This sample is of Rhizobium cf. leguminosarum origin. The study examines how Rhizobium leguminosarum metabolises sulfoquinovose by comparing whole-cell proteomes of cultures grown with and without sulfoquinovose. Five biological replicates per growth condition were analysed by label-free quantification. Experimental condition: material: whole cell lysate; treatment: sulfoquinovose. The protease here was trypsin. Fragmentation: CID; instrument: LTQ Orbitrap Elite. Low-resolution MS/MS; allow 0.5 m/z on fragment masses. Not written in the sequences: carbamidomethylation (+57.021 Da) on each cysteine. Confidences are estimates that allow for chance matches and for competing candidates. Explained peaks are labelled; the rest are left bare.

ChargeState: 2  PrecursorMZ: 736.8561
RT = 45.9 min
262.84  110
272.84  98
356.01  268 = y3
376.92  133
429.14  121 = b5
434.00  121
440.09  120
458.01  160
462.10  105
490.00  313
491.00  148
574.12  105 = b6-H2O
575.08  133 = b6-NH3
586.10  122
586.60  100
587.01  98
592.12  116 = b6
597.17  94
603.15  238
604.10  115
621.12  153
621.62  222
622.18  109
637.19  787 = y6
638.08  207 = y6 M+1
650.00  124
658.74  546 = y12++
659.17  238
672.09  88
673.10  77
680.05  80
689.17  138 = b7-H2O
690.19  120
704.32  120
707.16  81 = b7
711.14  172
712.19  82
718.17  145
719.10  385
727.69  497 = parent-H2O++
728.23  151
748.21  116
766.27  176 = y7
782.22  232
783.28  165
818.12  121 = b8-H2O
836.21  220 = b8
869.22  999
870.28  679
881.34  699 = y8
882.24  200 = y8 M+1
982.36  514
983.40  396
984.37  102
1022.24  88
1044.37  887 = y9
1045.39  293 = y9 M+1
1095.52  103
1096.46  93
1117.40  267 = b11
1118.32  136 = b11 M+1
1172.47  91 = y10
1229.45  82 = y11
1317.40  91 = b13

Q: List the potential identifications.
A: {"GVSGQYDEPALTVH": "99%"}

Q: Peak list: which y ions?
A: y3, y6, y7, y8, y9, y10, y11 and y12.

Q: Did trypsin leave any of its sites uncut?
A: None present.

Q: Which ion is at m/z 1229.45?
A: At m/z 1229.45 the ion is y11, which denotes the last 11 residues (GQYDEPALTVH), charge 1+.